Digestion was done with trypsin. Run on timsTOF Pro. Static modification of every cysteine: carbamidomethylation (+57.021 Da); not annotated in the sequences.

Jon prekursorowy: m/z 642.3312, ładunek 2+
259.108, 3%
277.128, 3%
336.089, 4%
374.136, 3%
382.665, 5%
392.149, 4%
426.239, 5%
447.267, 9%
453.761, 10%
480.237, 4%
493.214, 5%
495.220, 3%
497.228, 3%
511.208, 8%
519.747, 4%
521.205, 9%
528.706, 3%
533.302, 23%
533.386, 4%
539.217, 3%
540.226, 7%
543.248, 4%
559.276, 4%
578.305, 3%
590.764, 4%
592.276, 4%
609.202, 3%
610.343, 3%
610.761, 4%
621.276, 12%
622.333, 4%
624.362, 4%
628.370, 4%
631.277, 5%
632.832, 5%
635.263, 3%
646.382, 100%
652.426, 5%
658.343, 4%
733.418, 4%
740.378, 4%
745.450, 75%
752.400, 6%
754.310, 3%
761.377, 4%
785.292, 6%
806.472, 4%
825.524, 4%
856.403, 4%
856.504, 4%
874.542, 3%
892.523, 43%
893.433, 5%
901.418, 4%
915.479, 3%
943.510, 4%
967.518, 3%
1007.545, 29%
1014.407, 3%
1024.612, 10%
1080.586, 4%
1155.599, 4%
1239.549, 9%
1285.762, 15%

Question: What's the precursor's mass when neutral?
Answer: Neutral mass: 1282.648 Da; formula: (m/z − 1.00728) × 2.

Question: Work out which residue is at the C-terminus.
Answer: Residue: lysine (K).

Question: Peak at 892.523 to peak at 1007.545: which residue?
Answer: Gap 115.022: aspartate (D), residue mass 115.027.

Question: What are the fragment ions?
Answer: y5 533.30; y6 646.38; y7 745.45; y8 892.52; y9 1007.55; b3 392.15; b4 539.22; y6-H2O 628.37; b2-H2O 259.11; b3-H2O 374.14; b4-H2O 521.21

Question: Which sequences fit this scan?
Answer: Q[+0.9840]FDFVIDGITK
Probability: 95%

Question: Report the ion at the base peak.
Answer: The ion y6 accounts for m/z 646.382: the last 6 residues (IDGITK), charge 1+.